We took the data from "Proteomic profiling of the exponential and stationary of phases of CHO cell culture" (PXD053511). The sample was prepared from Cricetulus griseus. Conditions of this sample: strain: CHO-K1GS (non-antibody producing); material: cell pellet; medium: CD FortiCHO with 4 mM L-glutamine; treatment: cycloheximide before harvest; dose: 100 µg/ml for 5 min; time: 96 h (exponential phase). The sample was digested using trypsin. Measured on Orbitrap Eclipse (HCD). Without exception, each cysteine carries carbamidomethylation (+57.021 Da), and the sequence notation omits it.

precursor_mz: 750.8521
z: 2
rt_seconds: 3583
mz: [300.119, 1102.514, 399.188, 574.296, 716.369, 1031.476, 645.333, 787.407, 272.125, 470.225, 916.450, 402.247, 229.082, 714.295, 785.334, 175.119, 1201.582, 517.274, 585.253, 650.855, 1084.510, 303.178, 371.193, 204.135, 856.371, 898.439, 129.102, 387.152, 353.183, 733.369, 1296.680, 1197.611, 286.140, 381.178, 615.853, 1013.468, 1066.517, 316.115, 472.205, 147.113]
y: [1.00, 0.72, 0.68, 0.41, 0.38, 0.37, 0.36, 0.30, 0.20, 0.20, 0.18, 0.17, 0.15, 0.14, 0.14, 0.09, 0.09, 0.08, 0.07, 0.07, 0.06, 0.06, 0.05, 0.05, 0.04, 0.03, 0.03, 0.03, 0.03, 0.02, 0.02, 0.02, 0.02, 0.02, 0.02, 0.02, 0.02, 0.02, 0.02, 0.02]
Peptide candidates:
1. (+42.01)-ADAVADEAAAGDVQR (99%)
PTMs: acetylation on the N-terminus | Formula: C60H97N19O26 | Theoretical neutral mass: 1499.6852 Da | Precursor mass error: +3.0 ppm | Cleavages seen: 13 of 14 | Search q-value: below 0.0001 | Source protein: Notchless protein homolog 1 (Nle1, A0A8C2LPZ9) | Order not fixed by the main ion series: A1-D2
Peaks accounted for: 175.12 (y1) | 229.08 (b2) | 272.13 (a3) | 286.14 (int DAV) | 300.12 (b3) | 303.18 (y2) | 316.12 (int ADE) | 371.19 (a4) | 381.18 (b4-H2O) | 387.15 (int ADEA) | 399.19 (b4) | 402.25 (y3) | 470.23 (b5) | 517.27 (y4) | 574.30 (y5) | 585.25 (b6) | 645.33 (y6) | 714.30 (b7) | 716.37 (y7) | 785.33 (b8) | 787.41 (y8) | 856.37 (b9) | 898.44 (y9-H2O) | 916.45 (y9) | 1013.47 (y10-H2O) | 1031.48 (y10) | 1084.51 (y11-H2O) | 1102.51 (y11) | 1201.58 (y12)